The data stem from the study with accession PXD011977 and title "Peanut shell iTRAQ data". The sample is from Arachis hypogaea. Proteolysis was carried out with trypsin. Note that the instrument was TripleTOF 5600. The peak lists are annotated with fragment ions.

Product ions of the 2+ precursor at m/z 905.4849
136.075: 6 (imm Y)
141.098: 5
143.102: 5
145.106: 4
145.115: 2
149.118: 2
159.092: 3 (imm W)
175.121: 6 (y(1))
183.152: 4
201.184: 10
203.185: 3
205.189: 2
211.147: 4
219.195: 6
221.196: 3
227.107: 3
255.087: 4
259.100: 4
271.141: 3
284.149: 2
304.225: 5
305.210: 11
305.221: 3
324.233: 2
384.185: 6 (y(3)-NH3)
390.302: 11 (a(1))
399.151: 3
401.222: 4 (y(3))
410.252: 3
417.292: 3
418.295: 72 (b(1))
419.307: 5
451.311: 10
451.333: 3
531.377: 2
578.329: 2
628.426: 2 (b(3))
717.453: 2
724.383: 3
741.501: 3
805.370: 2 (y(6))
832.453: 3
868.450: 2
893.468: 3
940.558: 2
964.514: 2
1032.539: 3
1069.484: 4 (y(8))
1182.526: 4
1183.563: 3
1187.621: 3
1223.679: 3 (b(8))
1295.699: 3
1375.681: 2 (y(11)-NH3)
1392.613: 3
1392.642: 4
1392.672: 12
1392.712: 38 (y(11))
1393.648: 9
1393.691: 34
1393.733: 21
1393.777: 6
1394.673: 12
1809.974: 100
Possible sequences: {"(+304.21)-LPILYTMSWPER": "99%"}
Molecular formula: C78[13C]7H132N19[15N]O21S
Theoretical neutral mass: 1808.9802 Da
Precursor neutral mass: 1808.955 Da